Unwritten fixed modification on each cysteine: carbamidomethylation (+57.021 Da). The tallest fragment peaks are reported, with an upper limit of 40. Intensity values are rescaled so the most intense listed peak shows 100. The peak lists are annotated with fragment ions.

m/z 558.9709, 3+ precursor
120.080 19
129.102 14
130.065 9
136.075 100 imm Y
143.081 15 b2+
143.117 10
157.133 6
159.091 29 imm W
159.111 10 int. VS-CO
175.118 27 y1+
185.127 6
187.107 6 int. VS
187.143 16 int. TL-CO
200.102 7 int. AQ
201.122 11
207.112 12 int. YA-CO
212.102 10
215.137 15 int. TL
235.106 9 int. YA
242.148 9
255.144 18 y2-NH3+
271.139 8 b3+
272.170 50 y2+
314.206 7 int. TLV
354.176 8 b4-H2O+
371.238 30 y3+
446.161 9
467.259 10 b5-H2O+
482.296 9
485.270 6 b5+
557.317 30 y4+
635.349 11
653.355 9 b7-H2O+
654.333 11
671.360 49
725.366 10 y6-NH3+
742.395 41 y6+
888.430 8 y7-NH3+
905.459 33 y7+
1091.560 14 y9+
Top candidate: AAQTLVSVYANWVPR
Conf.: almost certain
PTMs: none
Precursor error: +1.2 ppm
Matched intensity: 74%
Bonds covered: 10 of 14
Taxon: Phaeodactylum tricornutum
Precursor neutral mass: 1673.891 Da

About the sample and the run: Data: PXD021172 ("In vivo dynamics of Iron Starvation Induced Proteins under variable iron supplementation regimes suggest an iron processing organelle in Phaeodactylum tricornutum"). Derived from Phaeodactylum tricornutum. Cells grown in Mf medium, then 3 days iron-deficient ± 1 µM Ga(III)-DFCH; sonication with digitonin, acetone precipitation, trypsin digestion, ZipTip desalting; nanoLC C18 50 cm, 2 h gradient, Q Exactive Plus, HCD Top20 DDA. Sample conditions: material: cells. Digestion of the proteins employed trypsin. MS used: Q Exactive Plus.